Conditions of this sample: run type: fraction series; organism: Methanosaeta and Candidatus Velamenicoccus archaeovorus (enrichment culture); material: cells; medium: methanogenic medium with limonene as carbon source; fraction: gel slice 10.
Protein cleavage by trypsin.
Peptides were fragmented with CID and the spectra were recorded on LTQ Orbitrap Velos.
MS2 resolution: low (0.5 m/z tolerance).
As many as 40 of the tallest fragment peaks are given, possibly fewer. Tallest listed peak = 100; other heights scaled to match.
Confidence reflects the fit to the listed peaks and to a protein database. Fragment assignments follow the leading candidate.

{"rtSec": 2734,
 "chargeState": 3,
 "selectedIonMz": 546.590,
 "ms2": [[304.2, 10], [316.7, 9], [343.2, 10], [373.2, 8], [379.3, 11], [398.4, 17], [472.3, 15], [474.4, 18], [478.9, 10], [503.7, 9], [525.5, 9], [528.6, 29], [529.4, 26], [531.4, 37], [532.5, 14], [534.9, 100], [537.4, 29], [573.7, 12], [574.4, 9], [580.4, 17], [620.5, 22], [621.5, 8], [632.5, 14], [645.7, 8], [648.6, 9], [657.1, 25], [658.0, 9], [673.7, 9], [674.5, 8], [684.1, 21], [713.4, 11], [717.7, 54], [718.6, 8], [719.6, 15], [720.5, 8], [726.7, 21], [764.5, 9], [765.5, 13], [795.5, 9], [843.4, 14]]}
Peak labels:
y3 +APR: 343.2
y4 +M: 474.4
y5 +G: 531.4
y6 +T: 632.5
y7 +Y: 795.5
y7^2: 398.4
y14^2: 726.7
b6: 574.4
b9 +VGI: 843.4
b13^2: 648.6
b14^2 +A: 684.1
y14-18^2: 717.7
y5 isotope: 532.5
Best candidate: DASGNEVGIYTGMAPR, secure
Modifications: none
Chemical formula: C68H108N20O25S
Measured neutral mass: 1636.748 Da
Stretches of unproven order: D1-A2, S3-E6, V7-I9, P15-R16